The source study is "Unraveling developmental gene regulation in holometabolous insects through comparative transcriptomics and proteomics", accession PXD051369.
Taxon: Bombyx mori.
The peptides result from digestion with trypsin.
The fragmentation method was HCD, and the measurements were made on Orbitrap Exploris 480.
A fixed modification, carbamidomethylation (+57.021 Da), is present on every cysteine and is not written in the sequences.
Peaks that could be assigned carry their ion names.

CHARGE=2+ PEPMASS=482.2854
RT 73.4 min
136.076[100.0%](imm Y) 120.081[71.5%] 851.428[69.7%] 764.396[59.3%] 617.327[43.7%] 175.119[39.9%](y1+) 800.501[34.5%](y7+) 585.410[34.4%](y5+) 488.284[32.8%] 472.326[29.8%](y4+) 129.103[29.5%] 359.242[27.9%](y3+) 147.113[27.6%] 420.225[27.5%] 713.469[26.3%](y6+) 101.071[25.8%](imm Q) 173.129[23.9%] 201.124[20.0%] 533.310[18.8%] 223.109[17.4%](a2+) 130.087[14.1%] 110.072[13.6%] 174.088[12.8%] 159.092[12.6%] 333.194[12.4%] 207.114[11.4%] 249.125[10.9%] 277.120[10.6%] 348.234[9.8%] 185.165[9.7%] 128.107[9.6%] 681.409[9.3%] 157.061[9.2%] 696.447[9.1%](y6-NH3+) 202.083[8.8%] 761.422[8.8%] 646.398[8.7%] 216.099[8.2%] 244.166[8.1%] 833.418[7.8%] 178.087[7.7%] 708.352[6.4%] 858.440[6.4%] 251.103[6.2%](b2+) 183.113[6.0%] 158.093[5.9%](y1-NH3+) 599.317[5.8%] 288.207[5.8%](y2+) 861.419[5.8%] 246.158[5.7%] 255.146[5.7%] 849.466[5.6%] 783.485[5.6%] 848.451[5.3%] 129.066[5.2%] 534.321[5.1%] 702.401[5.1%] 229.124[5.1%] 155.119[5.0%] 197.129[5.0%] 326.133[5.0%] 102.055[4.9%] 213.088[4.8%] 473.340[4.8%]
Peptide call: YSQLLALR 99%
Monoisotopic mass: 962.5549 Da; Mass error: +1.4 ppm; Explained intensity: 33%; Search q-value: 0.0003; Protein: ATP-dependent helicase brm (A0A8R2M1C7); Protein positions: 310-317; Protein's organism: Bombyx mori; Neutral mass: 962.556 Da
Apparently also in the isolation window: NSDLISWK, 2+, precursor 481.75. Ions: y1+ 147.113, b2+ 202.083, y2+ 333.194, y3+ 420.225, y4+ 533.310, y5+ 646.398, y6+ 761.422, y7+ 848.451